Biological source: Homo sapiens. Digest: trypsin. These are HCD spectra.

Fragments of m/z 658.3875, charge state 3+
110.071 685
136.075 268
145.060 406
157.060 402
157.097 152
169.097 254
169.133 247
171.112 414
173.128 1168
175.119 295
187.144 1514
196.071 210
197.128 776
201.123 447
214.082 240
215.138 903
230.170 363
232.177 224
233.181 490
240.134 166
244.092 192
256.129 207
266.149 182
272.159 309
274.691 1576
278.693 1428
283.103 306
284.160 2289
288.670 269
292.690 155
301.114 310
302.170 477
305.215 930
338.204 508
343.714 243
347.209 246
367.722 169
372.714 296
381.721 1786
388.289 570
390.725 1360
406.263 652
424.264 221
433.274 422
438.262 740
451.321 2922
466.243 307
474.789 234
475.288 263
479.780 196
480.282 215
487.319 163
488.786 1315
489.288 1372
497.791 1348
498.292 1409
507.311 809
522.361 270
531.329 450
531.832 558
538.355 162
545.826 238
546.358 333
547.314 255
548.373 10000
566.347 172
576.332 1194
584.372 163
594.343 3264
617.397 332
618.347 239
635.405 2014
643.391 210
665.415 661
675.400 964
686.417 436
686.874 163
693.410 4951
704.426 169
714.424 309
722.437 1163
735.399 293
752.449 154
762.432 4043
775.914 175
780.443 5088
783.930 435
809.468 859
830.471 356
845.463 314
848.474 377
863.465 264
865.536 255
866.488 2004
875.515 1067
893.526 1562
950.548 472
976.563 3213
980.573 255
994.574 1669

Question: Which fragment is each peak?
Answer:
- 451.32: y1
- 548.37: y2
- 274.69: y2++
- 635.41: y3
- 722.44: y4
- 809.47: y5
- 866.49: y6
- 406.26: b1
- 507.31: b2
- 594.34: b3
- 693.41: b4
- 780.44: b5
- 893.53: b6
- 994.57: b7
- 617.40: y3-H2O
- 704.43: y4-H2O
- 848.47: y6-H2O
- 576.33: b3-H2O
- 675.40: b4-H2O
- 762.43: b5-H2O
- 875.52: b6-H2O
- 976.56: b7-H2O
- 566.35: a3
- 665.42: a4
- 752.45: a5
- 865.54: a6
- 145.06: int GS
- 171.11: int IG
- 173.13: int SL-CO
- 187.14: int LT-CO
- 197.13: int LT-H2O
- 201.12: int SL
- 215.14: int LT
- 272.16: int TIG
- 284.16: int SLT-H2O
- 302.17: int SLT
- 305.22: tag ion

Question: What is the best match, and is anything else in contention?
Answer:
- (tmtpro)-TTSVSLTIGSSSPK(tmtpro) - firm

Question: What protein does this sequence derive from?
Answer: Palladin (PALLD, Q8WX93), residues 390 to 403.

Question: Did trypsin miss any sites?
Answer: No, none.